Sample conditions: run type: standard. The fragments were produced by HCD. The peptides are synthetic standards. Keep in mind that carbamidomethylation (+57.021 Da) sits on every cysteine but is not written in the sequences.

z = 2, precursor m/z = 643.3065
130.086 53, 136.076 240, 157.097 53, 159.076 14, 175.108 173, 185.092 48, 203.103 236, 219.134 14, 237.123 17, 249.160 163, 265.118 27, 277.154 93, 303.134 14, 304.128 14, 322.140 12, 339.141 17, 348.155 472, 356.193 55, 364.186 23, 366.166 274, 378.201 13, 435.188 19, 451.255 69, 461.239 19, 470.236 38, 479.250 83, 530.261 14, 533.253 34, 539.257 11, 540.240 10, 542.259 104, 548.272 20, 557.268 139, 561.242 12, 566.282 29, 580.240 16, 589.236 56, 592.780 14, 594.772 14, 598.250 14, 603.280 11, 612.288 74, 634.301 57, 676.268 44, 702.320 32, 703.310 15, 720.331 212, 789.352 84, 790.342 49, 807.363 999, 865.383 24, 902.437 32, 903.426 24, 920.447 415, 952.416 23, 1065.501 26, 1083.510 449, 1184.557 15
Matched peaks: 219.134 -> y2 +SI, 356.193 -> y3 +H, 470.236 -> y4 +N, 557.268 -> y5 +S, 720.331 -> y6 +Y, 807.363 -> y7 +S, 920.447 -> y8 +I, 1083.510 -> y9 +Y, 542.259 -> y9(2+), 1184.557 -> y10 +T, 592.780 -> y10(2+), 203.103 -> b2 +TT, 366.166 -> b3 +Y, 479.250 -> b4 +I, 566.282 -> b5 +S, 539.257 -> y5-H2O, 540.240 -> y5-NH3, 702.320 -> y6-H2O, 703.310 -> y6-NH3, 789.352 -> y7-H2O, 790.342 -> y7-NH3, 902.437 -> y8-H2O, 903.426 -> y8-NH3, 1065.501 -> y9-H2O, 533.253 -> y9-H2O(2+), 185.092 -> b2-H2O, 348.155 -> b3-H2O, 461.239 -> b4-H2O, 548.272 -> b5-H2O, 175.108 -> a2, 451.255 -> a4, 634.301 -> prec-H2O(2+), 237.123 -> internal-TY-CO, 249.160 -> internal-YI-CO, 265.118 -> internal-TY, 277.154 -> internal-YI, 339.141 -> internal-SNH, 364.186 -> internal-YIS, 378.201 -> internal-TYI, 136.076 -> Y immonium
Rank 1: TTYISYSNHSI
Probability: 99%
Other candidates: n/a
Modified residues: none
Formula: C57H84N14O20
Calculated mass: 1284.5986 Da
Share of listed intensity explained: 91%
Observed mass: 1284.598 Da
Residues the ladder does not order: S10-I11